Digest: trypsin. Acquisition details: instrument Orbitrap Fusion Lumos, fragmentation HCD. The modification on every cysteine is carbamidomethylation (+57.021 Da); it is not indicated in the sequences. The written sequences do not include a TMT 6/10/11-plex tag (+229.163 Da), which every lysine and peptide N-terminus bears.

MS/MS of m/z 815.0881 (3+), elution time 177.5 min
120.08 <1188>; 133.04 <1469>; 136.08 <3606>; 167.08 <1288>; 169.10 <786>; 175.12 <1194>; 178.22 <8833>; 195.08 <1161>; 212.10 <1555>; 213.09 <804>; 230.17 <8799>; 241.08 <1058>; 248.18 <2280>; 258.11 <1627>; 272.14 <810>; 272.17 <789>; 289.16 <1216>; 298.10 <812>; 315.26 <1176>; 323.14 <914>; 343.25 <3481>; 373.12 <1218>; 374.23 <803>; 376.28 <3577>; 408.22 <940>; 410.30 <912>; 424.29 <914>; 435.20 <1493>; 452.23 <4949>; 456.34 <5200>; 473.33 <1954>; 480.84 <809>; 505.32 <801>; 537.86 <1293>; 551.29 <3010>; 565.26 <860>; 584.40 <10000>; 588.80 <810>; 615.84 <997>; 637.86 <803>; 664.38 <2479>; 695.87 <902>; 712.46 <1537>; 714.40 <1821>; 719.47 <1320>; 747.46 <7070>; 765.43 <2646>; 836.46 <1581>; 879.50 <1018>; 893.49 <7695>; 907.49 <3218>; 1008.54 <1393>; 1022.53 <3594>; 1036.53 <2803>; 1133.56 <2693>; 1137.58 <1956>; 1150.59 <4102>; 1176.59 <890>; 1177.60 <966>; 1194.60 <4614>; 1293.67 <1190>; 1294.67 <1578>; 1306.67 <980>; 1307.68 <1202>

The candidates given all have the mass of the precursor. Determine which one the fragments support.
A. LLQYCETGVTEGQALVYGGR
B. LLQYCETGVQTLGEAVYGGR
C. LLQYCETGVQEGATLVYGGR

C, which is LLQYCETGVQEGATLVYGGR. Ion matches (b and y): 16 for A, 16 for B and 20 for C.

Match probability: 99%
Peaks accounted for:
584.40	b3
230.17	whole tag
893.49	y9
747.46	b4
456.34	b2
452.23	y4
1194.60	b8
1150.59	y11
136.08	immonium Y
1022.53	y10
343.25	b1
907.49	b5
551.29	y5
1036.53	b6
1133.56	y11-17
765.43	y7
664.38	y6
1137.58	b7
258.11	internal QE
836.46	y8
1294.67	b9 M+1
435.20	y4-17
133.04	immonium C(cam)
1008.54	a6
719.47	a4
289.16	y3
1307.68	y13 M+1
175.12	y1
1293.67	b9
315.26	a1
879.50	a5
1306.67	y13
1177.60	b8-18 M+1
1176.59	b8-18
272.14	y3-17